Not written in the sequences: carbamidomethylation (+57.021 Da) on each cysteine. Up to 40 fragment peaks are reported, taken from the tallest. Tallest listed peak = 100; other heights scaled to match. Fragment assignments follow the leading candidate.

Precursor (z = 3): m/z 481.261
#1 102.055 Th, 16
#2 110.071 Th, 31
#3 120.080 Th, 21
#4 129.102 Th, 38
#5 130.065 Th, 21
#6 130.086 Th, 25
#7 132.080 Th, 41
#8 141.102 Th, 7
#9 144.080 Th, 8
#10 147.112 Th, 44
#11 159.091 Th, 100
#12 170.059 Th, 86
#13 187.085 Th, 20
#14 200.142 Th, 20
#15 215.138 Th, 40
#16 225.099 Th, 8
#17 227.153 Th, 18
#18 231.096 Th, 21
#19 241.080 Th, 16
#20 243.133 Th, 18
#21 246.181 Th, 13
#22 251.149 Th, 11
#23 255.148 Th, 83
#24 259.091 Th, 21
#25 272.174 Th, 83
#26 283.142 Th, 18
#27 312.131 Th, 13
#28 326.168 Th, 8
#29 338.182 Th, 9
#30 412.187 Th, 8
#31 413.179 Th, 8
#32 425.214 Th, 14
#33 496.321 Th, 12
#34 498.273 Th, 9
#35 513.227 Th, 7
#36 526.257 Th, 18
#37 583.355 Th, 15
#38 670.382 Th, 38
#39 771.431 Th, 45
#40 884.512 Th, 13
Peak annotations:
147.112 y1 +K
246.181 y2 +V
496.321 y4 +HL
583.355 y5 +S
670.382 y6 +S
771.431 y7 +T
884.512 y8 +L
129.102 y1-H2O
130.086 y1-NH3
498.273 y9-H2O++
272.174 a2
215.138 LT internal
231.096 EE-CO internal
241.080 EE-H2O internal
243.133 IE internal
251.149 HL internal
259.091 EE internal
312.131 SSH internal
338.182 SHL internal
425.214 SSHL internal
102.055 Imm-E
110.071 Imm-H
159.091 Imm-W
Peptide candidates:
  WIEELTSSHLVK (99%)
Calculated mass: 1440.7613 Da | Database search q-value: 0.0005 | Protein: Vacuolar transporter chaperone (DASC09_056910, A0AAV5QTX1) | Location: 518-529 | Precursor neutral mass: 1440.761 Da | Order taken from the database: W1-E4, H9-L10

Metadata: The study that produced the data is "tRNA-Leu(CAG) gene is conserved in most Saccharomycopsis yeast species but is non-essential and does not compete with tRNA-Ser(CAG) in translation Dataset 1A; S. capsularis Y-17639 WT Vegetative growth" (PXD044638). The analysed material came from Saccharomycopsis capsularis. Cells scraped from plates, lysed and digested with LysC/trypsin using Preomics iST kit, with or without iST column fractionation; C18 nanoLC (60 or 180 min gradient) on Q Exactive, data-dependent top-12 HCD. Sample details: strain: NRRL Y-17639; genotype: wild type; material: cells; medium: YPD agar; time: vegetative growth, 3 days. Digest: trypsin. Instrument: Q Exactive. Peaks come from MaxQuant's processed lists, in which most multiply charged fragments are given as 1+.